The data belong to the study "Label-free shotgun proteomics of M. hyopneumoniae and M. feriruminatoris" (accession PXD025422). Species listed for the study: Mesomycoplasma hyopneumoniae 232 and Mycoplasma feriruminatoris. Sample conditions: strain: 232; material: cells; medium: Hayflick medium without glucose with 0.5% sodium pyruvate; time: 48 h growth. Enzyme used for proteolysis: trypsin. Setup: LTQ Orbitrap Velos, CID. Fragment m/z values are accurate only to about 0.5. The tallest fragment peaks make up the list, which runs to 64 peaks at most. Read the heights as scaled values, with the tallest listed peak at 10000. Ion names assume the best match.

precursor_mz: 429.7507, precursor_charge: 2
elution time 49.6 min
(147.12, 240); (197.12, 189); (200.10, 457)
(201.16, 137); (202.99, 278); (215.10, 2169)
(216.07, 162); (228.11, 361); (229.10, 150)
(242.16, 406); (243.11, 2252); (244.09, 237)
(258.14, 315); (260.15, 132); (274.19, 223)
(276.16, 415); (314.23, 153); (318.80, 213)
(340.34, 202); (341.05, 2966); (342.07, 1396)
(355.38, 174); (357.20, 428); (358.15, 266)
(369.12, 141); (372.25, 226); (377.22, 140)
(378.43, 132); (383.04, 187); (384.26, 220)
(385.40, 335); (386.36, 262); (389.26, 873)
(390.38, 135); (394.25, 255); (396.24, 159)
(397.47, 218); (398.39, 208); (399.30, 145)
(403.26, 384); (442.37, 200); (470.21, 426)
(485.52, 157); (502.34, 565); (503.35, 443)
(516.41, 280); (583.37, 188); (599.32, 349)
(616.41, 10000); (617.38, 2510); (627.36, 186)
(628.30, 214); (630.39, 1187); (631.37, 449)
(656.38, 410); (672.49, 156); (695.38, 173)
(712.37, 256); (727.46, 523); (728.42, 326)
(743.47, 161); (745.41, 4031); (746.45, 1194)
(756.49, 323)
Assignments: 147.12: y1 +K, 276.16: y2 +E, 389.26: y3 +L, 502.34: y4 +L, 616.41: y5 +N, 745.41: y6 +E, 243.11: b2 +IE, 357.20: b3 +N, 470.21: b4 +L, 712.37: b6 +LE, 258.14: y2-H2O, 372.25: y3-NH3, 599.32: y5-NH3, 727.46: y6-H2O, 215.10: a2, 390.38: y3 iso1, 617.38: y5 iso1, 746.45: y6 iso1
Peptide matches:
  IENLLEK - 99%
Chemical formula: C38H67N9O13
Monoisotopic mass: 857.4858 Da
Precursor mass error: +1.2 ppm
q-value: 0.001
Protein match: tRNA modification GTPase MnmE (mnmE, Q601N0)
Position in protein: 354-360
Residues whose order the peaks leave open: none